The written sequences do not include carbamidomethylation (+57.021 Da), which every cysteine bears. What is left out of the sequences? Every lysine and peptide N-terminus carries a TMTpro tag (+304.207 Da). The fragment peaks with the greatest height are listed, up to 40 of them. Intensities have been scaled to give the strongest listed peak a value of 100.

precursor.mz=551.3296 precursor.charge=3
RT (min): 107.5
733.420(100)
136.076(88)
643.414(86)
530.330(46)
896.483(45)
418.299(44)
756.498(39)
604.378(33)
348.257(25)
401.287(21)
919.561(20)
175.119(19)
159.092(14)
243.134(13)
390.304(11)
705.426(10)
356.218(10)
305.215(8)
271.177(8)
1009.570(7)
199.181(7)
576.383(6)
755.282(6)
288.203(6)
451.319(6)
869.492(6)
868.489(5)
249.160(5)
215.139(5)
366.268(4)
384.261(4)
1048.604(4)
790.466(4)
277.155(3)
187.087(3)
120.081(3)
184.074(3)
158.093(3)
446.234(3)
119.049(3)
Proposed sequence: LWEYLLELLR
ID confidence: confident
Alternative assignments: -
Modified residues: only the fixed ones; Chemical formula: C74[13C]7H127N15[15N]2O19; Matched intensity: 91%; Bond coverage: 9 of 9; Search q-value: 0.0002; Protein's organism: Rattus norvegicus; Residues the ladder does not order: none
Peaks accounted for:
y1 +R	175.119
y2 +L	288.203
y3 +L	401.287
y4 +E	530.330
y5 +L	643.414
y6 +L	756.498
y7 +Y	919.561
y8 +E	1048.604
b1 +L	418.299
b2 +W	604.378
b3 +E	733.420
b4 +Y	896.483
b5 +L	1009.570
y1-NH3	158.093
y2-NH3	271.177
y3-NH3	384.261
a1	390.304
a2	576.383
a3	705.426
a4	868.489
int LE-CO	215.139
int LE	243.134
int YL-CO	249.160
int YL	277.155
int LLE	356.218
Y immonium	136.076
W immonium	159.092
intact tag	305.215
a4 M+1	869.492

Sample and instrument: Taxonomy: Rattus norvegicus. Conditions of this sample: material: hippocampus; time: aged (70 weeks old at start); tmt mix: ethanol gavage and water gavage rats; fraction: 8. Proteolysis: trypsin. Note that the instrument was Q Exactive HF.